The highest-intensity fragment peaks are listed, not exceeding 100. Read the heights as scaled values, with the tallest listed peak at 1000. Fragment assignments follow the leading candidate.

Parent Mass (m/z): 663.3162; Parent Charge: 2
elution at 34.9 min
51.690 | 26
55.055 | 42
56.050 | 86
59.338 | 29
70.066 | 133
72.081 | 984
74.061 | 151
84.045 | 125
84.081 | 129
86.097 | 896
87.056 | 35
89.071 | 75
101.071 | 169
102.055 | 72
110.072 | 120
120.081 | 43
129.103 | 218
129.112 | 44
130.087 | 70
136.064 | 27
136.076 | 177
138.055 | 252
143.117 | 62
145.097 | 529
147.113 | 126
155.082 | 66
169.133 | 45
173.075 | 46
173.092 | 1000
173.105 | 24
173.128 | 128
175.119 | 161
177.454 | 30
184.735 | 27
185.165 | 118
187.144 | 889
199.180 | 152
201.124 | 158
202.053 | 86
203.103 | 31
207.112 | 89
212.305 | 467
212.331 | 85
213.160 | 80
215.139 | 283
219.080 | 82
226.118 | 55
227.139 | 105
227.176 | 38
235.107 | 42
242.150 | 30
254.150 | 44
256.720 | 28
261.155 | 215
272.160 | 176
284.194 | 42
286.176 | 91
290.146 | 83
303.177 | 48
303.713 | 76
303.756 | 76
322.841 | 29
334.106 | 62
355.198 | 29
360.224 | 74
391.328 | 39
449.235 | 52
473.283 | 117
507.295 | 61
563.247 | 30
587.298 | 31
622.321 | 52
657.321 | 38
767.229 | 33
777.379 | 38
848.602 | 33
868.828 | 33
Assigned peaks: 147.113 y1 +K, 261.155 y2 +N, 360.224 y3 +V, 507.295 y4 +F, 622.321 y5 +D, 173.092 b2 +TA, 272.160 b3 +V, 129.103 y1-H2O, 130.087 y1-NH3, 155.082 b2-H2O, 254.150 b3-H2O, 355.198 b4-H2O, 74.061 a1, 145.097 a2, 72.081 imm(V), 84.081 imm(K-NH3), 87.056 imm(N), 120.081 imm(F)
Assignment: TAVTTDDDFVNK [99%]
Mods: none
Elemental formula: C56H88N14O23
Precursor mass error: +2.4 ppm
Matched intensity: 38%
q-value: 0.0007
Specificity: one end was not made by the enzyme
Order not shown by the fragments: T1-A2, T4-D7

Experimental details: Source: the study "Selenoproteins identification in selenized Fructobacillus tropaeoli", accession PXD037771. Species sampled: Fructobacillus tropaeoli. Sample details: strain: CRL 2034; material: cell-free extract; medium: MRSf; time: 24 h growth; extract: size-exclusion chromatography selenium peak fraction, trypsin digest. Peptides were generated by digestion with trypsin. MS2 spectra: HCD, acquired on Q Exactive HF.